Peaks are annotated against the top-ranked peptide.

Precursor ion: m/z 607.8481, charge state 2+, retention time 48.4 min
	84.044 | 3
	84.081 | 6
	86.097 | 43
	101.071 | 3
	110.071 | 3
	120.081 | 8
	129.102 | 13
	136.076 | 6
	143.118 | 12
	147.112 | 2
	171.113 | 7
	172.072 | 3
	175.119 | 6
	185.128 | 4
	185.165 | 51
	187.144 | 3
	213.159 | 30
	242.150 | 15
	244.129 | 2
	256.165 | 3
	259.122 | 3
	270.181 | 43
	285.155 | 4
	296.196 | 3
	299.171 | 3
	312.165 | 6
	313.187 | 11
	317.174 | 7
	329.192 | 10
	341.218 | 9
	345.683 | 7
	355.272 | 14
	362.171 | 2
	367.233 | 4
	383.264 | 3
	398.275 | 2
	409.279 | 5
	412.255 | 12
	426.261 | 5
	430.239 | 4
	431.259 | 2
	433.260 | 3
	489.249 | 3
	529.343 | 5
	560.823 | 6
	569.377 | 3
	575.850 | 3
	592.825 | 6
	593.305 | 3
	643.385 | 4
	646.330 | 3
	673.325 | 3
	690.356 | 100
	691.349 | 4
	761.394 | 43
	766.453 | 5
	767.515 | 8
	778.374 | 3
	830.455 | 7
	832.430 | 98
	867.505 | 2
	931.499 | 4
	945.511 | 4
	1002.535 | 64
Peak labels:
  690.36 y(6)
  832.43 y(8)
  1002.54 y(10)
  185.17 a(2)
  761.39 y(7)
  86.10 immonium L/I
  270.18 b(3)
  213.16 b(2)
  242.15 int. GIA
  355.27 a(4)
  143.12 int. GI-CO
  313.19 int. GIAA
  329.19 y(3)
  341.22 int. VGIA
  171.11 int. GI
  345.68 y(6)(2+)
  175.12 y(1)
  136.08 immonium Y
  312.17 y(3)-NH3
  945.51 y(9)
  430.24 y(4)
  185.13 int. IA
  383.26 b(4)
  593.31 y(5)
  256.17 int. IAA
  673.33 y(6)-NH3
  362.17 int. PYT
Candidates, best first:
1. LVGIAAPYTPGR, probability 99%
PTMs: none
Chemical formula: C56H91N15O15
Calculated monoisotopic mass: 1213.6819 Da
Precursor mass error: -0.2 ppm
Matched intensity: 78%
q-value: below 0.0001
Protein: Uncharacterized protein (SMACR_04346, A0A8S8ZY96)
Protein positions: 487-498
Species: Sordaria macrospora
Measured neutral mass: 1213.682 Da
Order not shown by the fragments: L1-V2, P10-G11

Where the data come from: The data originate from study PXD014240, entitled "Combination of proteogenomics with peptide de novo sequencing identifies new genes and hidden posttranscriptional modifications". This sample is of Sordaria macrospora origin. Conditions of this sample: strain: R19027 (wild type); genotype: wild type; genome: PRJNA391581; material: mycelium; time: 7 days; medium: BMM liquid medium; method: trypsin digestion, pH 8. Digestion was done with trypsin.